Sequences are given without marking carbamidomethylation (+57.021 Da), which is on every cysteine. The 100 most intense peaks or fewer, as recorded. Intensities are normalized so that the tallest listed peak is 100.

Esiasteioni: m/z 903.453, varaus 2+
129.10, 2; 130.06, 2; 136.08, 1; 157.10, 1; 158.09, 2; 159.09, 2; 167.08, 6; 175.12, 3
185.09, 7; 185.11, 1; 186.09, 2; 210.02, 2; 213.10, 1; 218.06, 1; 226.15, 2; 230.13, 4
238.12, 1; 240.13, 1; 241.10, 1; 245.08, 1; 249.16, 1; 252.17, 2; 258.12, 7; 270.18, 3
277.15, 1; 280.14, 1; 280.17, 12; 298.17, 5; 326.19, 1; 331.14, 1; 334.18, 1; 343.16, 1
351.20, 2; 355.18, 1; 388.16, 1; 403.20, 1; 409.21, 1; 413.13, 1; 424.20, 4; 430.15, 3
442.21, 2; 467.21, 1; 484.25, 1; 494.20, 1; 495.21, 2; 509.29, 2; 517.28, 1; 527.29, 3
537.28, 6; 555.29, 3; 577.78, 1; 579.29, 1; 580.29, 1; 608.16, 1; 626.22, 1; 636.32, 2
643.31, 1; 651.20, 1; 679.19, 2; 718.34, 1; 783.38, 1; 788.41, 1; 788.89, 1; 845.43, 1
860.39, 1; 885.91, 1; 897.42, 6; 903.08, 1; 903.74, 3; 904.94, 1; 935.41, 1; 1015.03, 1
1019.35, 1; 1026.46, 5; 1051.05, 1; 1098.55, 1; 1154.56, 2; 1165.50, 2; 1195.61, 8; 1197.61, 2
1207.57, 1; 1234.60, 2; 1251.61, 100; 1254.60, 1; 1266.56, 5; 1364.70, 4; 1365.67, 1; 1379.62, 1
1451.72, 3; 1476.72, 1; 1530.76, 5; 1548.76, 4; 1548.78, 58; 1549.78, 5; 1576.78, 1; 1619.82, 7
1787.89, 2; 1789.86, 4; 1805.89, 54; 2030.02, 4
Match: WAPSIPKENFSCLTR
P(correct): 0.99
Next best: none
Modifications: only the fixed ones
Chemical formula: C81H124N22O23S
Calculated monoisotopic mass: 1804.8930 Da
Bond coverage: 11 of 14
Protein's organism: Nematostella vectensis
Order not fixed by the main ion series: S11-T14
Annotated peaks: 175.12 is y1 | 636.32 is y5 | 783.38 is y6 | 897.42 is y7 | 1026.46 is y8 | 1154.56 is y9 | 577.78 is y9(2+) | 1251.61 is y10 | 1364.70 is y11 | 1548.78 is y13 | 1619.82 is y14 | 258.12 is b2 | 355.18 is b3 | 442.21 is b4 | 555.29 is b5 | 158.09 is y1-17 | 1234.60 is y10-17 | 424.20 is b4-18 | 537.28 is b5-18 | 230.13 is a2 | 527.29 is a5 | 157.10 is internal PS-28 | 167.08 is internal PS-18 | 185.09 is internal PS | 226.15 is internal PK | 280.17 is internal PSI-18 | 298.17 is internal PSI | 159.09 is imm W | 1549.78 is y13+i

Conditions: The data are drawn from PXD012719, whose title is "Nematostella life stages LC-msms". Biological source: Nematostella vectensis. Protease used: trypsin. The instrument used was Q Exactive. Fragment peaks have been charge-reduced to 1+ wherever their charge could be determined.